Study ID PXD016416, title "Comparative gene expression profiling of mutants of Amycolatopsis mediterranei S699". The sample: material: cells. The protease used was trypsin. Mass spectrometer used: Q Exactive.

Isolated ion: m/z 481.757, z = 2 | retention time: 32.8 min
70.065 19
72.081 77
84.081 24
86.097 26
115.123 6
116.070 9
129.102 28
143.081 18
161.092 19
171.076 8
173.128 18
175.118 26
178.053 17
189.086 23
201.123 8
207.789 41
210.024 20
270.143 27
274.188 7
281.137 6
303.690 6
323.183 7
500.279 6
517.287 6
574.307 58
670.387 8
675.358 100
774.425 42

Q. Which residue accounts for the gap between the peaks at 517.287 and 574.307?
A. The distance between the peaks is 57.020, which fits the residue mass of glycine (G), 57.021.

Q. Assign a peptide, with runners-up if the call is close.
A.
#1 STVTGGWVR - almost certain, 99%

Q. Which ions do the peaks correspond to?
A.
- y1, 175.12
- y2, 274.19
- y4, 517.29
- y5, 574.31
- y6, 675.36
- y7, 774.43
- b2, 189.09
- b2-H2O, 171.08
- b3-H2O, 270.14
- a2, 161.09
- TV-CO internal, 173.13
- TV internal, 201.12
- V immonium, 72.08

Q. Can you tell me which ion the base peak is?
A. The peak at m/z 675.358 is assigned to y6, which represents the last 6 residues (TGGWVR), charge 1+.